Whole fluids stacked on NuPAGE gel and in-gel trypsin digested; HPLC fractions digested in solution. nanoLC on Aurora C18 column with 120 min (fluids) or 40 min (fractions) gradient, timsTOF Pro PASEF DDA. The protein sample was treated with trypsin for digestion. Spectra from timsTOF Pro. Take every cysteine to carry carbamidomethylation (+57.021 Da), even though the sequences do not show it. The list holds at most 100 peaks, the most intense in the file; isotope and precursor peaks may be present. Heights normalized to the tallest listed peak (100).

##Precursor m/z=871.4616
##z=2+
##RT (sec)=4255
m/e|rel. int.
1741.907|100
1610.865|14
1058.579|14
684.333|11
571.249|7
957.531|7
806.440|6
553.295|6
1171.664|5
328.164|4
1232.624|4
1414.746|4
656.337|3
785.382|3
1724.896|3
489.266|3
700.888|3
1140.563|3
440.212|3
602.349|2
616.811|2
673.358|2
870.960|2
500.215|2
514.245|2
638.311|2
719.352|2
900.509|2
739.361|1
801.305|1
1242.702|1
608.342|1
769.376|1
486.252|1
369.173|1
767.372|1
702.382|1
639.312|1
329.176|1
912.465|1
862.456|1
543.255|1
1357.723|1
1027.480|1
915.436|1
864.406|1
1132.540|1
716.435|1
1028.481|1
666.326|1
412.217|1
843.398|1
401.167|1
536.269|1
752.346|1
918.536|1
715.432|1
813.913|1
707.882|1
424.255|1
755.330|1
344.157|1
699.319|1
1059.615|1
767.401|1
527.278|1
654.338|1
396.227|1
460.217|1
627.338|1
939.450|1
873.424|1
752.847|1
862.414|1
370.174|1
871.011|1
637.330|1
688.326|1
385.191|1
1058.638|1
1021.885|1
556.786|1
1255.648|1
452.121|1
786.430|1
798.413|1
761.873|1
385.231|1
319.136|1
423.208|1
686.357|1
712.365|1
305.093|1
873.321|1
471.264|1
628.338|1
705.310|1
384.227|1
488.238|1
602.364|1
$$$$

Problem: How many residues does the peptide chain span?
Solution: It contains 17 residues.

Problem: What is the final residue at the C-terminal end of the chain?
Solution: The residue is lysine (K).

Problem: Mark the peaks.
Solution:
* 489.266 = y4
* 602.349 = y5
* 715.432 = y6
* 900.509 = y8
* 957.531 = y9
* 1058.579 = y10
* 1171.664 = y11
* 1242.702 = y12
* 1357.723 = y13
* 1414.746 = y14
* 707.882 = y14++
* 1610.865 = y16
* 328.164 = b3
* 385.191 = b4
* 500.215 = b5
* 571.249 = b6
* 684.333 = b7
* 785.382 = b8
* 1027.480 = b11
* 1140.563 = b12
* 666.326 = b7-H2O
* 767.372 = b8-H2O
* 543.255 = a6
* 656.337 = a7
* 862.456 = p-H2O++
* 1741.907 = p
* 344.157 = TGGQ internal
* 369.173 = PVGD internal
* 440.212 = PVGDA internal
* 553.295 = PVGDAI internal
* 370.174 = PVGD internal isotope
* 1028.481 = b11 isotope

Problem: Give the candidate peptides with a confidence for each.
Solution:
  MPVGDAITGGQILDQVK, very high, 99%

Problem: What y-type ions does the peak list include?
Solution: y4, y5, y6, y8, y9, y10, y11, y12, y13, y14 and y16.

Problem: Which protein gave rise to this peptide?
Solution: Apolipoprotein B (apobb.1, A0A8C9X489, Sander lucioperca), residues 3616 to 3632.

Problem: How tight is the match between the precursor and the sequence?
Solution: Calc. m/z 871.4613, error +0.4 ppm.

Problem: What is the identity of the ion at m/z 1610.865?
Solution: That peak, m/z 1610.865, is y16: the last 16 residues (PVGDAITGGQILDQVK), charge 1+.